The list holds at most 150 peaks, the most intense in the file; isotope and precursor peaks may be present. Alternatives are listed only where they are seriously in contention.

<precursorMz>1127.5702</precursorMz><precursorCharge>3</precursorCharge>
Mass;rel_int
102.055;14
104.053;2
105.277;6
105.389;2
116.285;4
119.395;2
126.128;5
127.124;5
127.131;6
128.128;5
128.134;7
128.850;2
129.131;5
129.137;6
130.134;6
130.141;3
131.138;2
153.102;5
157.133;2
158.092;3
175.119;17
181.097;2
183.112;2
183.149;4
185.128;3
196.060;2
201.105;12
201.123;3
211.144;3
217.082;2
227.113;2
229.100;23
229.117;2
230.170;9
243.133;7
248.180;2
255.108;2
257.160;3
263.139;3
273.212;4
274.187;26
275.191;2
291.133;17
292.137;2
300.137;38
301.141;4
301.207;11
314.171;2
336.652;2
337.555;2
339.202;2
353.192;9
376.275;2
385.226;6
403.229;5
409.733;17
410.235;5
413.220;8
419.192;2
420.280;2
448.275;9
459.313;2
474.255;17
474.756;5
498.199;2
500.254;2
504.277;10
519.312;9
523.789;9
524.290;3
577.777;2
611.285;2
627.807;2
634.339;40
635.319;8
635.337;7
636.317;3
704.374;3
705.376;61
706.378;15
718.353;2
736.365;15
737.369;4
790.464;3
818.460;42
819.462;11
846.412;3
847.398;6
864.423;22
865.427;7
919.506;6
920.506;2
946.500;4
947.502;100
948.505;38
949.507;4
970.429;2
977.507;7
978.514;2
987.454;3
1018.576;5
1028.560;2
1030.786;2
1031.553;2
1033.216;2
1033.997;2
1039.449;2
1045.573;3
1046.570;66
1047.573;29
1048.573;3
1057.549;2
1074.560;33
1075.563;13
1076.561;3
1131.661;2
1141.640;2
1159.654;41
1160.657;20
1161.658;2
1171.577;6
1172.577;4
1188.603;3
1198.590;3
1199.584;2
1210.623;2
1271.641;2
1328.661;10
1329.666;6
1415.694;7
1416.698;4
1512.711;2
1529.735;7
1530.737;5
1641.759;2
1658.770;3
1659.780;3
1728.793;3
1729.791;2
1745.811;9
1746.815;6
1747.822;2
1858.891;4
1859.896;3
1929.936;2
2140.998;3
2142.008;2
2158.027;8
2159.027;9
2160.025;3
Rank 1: (tmt)-AFADALEVIPM(ox)ALSENSGMNPIQTMTEVR
Estimated confidence: 0.55
Runners-up: (tmt)-AFADALEVIPMALSENSGM(ox)NPIQTMTEVR (0.35)
Protein match: T-complex protein 1 subunit epsilon (Cct5, P80316); Taxon: Mus musculus; Observed mass: 3379.689 Da
Matched peaks (top candidate): 102.055 = imm. E, 104.053 = imm. M, 126.128 = tag reporter, 127.124 = tag reporter, 127.131 = tag reporter, 128.128 = tag reporter, 128.134 = tag reporter, 129.131 = tag reporter, 129.137 = tag reporter, 130.134 = tag reporter, 130.141 = tag reporter, 131.138 = tag reporter, 157.133 = internal AL-CO, 158.092 = y1-NH3, 175.119 = y1, 183.112 = internal LS-H2O, 183.149 = internal IP-CO, 185.128 = internal AL, 201.123 = internal LS, 211.144 = internal IP, 217.082 = internal SE, 229.117 = internal EV, 230.170 = intact tag, 243.133 = internal LE, 257.160 = y2-NH3, 273.212 = a1, 274.187 = y2, 275.191 = y2 iso1, 301.207 = b1, 314.171 = internal ALE, 339.202 = internal PIQ, 403.229 = y3, 419.192 = internal M(ox)ALS, 420.280 = a2, 448.275 = b2, 504.277 = y4, 519.312 = b3, 634.339 = b4, 635.319 = y5, 635.337 = b4 iso1, 636.317 = y5 iso1, 705.376 = b5, 706.378 = b5 iso1, 718.353 = y6-H2O, 736.365 = y6, 737.369 = y6 iso1, 790.464 = a6, 818.460 = b6, 819.462 = b6 iso1, 846.412 = y7-H2O, 847.398 = y7-NH3, 864.423 = y7, 865.427 = y7 iso1, 919.506 = a7, 920.506 = a7 iso1, 947.502 = b7, 948.505 = b7 iso1, 949.507 = b7 iso2, 977.507 = y8, 978.514 = y8 iso1, 1018.576 = a8, 1028.560 = b8-H2O, 1046.570 = b8, 1047.573 = b8 iso1, 1048.573 = b8 iso2, 1074.560 = y9, 1075.563 = y9 iso1, 1076.561 = y9 iso2, 1131.661 = a9, 1141.640 = b9-H2O, 1159.654 = b9, 1160.657 = b9 iso1, 1161.658 = b9 iso2, 1171.577 = y10-NH3, 1172.577 = y10-NH3 iso1, 1188.603 = y10, 2158.027 = y20-CH4SO, 2159.027 = y20-CH4SO iso1, 2160.025 = y20-CH4SO iso2

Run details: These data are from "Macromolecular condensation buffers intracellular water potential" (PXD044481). The analysed material came from Mus musculus. Sample details: material: primary lung fibroblasts; tmt channels: control, hypoosmotic, hyperosmotic, low temperature, high temperature (duplicates) mixed in one run. The digestion used trypsin. For these measurements the instrument was Q Exactive and fragmentation was done by HCD.